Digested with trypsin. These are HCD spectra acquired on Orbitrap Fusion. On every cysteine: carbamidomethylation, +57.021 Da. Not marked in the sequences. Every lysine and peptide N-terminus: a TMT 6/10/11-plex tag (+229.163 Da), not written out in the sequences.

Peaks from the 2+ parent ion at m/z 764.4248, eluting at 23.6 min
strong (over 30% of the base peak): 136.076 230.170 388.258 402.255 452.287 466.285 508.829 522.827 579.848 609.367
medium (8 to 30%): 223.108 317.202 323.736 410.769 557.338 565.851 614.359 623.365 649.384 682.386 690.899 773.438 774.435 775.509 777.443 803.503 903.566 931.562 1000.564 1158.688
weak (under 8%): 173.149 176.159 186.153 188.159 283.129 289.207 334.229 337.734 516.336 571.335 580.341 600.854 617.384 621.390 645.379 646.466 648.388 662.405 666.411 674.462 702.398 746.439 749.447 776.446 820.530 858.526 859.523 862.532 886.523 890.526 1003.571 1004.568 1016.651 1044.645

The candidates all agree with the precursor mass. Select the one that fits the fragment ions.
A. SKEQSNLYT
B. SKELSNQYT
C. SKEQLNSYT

Selected: C, SKEQLNSYT.

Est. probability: 99%
Explained peaks: 136.076 = imm(Y), 230.170 = cleaved tag, 283.129 = y2, 289.207 = a1, 317.202 = b1, 466.285 = b4²⁺, 522.827 = b5²⁺, 571.335 = b6-NH3²⁺, 579.848 = b6²⁺, 614.359 = b7-H2O²⁺, 623.365 = b7²⁺, 646.466 = a2, 674.462 = b2, 775.509 = a3, 803.503 = b3, 903.566 = a4, 931.562 = b4, 1016.651 = a5, 1044.645 = b5, 1158.688 = b6